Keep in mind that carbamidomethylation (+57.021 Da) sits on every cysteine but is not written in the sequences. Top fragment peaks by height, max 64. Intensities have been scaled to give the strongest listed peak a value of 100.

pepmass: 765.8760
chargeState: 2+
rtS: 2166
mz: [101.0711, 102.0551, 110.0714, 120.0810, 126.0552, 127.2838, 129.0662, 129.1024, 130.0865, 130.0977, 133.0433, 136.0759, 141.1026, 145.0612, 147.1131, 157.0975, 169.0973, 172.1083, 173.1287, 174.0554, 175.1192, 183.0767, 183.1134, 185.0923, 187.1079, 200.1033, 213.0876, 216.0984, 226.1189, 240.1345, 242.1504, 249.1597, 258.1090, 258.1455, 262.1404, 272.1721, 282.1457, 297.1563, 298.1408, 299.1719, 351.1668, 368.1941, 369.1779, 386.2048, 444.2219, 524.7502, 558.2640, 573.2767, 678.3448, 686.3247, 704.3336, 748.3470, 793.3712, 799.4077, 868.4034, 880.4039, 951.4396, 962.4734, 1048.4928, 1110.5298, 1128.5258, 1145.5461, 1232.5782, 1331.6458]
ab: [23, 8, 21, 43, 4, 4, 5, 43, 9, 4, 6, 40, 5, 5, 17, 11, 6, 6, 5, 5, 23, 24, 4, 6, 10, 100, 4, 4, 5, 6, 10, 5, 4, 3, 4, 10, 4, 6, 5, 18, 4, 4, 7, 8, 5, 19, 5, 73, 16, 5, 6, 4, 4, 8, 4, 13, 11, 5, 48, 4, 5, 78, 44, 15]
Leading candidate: AQVSPPASDMLQMR - secure, 99%
Modifications: none
Elemental formula: C63H107N19O21S2
Precursor error: +2.9 ppm
Bond coverage: 9 of 13
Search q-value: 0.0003
Protein: Peptidase inhibitor 16 (Pi16, Q9ET66)
Organism: Mus musculus
Identified fragments:
175.1192,y1
678.3448,y5
793.3712,y6
880.4039,y7
951.4396,y8
1048.4928,y9
524.7502,y9²⁺
1145.5461,y10
573.2767,y10²⁺
1232.5782,y11
1331.6458,y12
200.1033,b2
299.1719,b3
386.2048,b4
1128.5258,y10-NH3
183.0767,b2-NH3
282.1457,b3-NH3
368.1941,b4-H2O
369.1779,b4-NH3
172.1083,a2
141.1026,int PA-CO
157.0975,int SP-CO
169.0973,int PA
185.0923,int SP
187.1079,int VS
242.1504,int LQ
101.0711,immonium Q

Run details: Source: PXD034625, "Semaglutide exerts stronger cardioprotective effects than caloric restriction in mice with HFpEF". Sample organism: Mus musculus. Conditions of this sample: material: blood plasma. Enzyme: trypsin. Frag. method: HCD.